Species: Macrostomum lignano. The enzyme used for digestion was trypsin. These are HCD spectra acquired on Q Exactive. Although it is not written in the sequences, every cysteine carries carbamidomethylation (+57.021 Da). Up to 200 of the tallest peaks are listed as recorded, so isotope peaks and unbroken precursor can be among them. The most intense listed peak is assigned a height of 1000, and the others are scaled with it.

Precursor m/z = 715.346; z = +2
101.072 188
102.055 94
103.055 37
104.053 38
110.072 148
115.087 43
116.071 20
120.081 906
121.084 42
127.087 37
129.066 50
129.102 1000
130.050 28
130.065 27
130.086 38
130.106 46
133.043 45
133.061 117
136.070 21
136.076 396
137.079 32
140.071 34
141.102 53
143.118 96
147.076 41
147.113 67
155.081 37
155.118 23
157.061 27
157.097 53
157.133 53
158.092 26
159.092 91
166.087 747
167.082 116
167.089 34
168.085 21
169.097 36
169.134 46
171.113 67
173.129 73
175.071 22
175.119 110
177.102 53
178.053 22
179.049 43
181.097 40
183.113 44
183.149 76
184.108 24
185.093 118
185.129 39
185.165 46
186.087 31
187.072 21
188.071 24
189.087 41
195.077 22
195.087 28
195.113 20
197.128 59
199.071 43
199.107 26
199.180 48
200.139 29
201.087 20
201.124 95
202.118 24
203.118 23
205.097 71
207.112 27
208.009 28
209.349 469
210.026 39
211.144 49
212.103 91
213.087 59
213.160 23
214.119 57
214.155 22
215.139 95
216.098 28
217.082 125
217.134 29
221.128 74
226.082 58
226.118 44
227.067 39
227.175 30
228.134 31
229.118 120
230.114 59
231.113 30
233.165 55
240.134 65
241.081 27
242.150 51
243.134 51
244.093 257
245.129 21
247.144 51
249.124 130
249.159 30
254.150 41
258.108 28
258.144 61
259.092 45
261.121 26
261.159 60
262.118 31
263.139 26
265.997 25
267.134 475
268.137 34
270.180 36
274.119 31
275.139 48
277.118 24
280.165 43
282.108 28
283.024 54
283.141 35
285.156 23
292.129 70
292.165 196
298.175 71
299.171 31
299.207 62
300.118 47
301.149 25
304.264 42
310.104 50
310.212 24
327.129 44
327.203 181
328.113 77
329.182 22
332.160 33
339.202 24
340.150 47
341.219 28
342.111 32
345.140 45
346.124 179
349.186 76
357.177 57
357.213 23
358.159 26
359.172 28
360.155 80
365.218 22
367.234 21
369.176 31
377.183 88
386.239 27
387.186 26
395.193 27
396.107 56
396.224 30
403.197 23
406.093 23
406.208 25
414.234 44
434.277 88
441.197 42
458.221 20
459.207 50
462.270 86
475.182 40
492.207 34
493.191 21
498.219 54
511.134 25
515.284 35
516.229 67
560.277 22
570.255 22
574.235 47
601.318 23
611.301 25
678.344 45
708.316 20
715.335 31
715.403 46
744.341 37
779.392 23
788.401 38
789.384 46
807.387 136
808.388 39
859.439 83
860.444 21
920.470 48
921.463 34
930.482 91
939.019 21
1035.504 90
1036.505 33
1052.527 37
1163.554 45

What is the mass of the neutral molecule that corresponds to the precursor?
Mass (neutral) 1428.677 Da, computed as (m/z − 1.00728) × 2.

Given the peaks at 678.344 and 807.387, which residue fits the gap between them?
Subtraction gives 129.043, which matches the residue mass of glutamate (E) (129.043).

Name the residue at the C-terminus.
That is phenylalanine (F).

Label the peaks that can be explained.
y1 +F 166.087
y2 +T 267.134
y3 +Q 395.193
b2 +YK 292.165
b3 +G 349.186
b4 +I 462.270
b6 +SE 678.344
b7 +E 807.387
b8 +L 920.470
b9 +D 1035.504
b10 +Q 1163.554
y2-H2O 249.124
y3-H2O 377.183
y4-H2O 492.207
y4-NH3 493.191
b2-NH3 275.139
b3-NH3 332.160
b7-H2O 789.384
a4 434.277
a7 779.392
internal-GIS-H2O 240.134
internal-GIS 258.144
internal-KGI 299.207
internal-DQT-H2O 327.129
internal-SEE-H2O 328.113
internal-ELD-H2O 340.150
internal-DQT 345.140
internal-SEE 346.124
internal-LDQ 357.177
internal-ELD 358.159
internal-KGIS 386.239
internal-GISE 387.186
internal-LDQT 458.221
internal-ISEE 459.207
Imm-Q 101.072
Imm-E 102.055
Imm-F 120.081
Imm-Y 136.076
Imm-F+i 121.084
Imm-Y+i 137.079
y1+i 167.089
y2+i 268.137
b7+i 808.388
b9+i 1036.505

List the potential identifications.
  YKGISEELDQTF (very high, 99%)

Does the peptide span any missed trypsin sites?
1, namely after K2.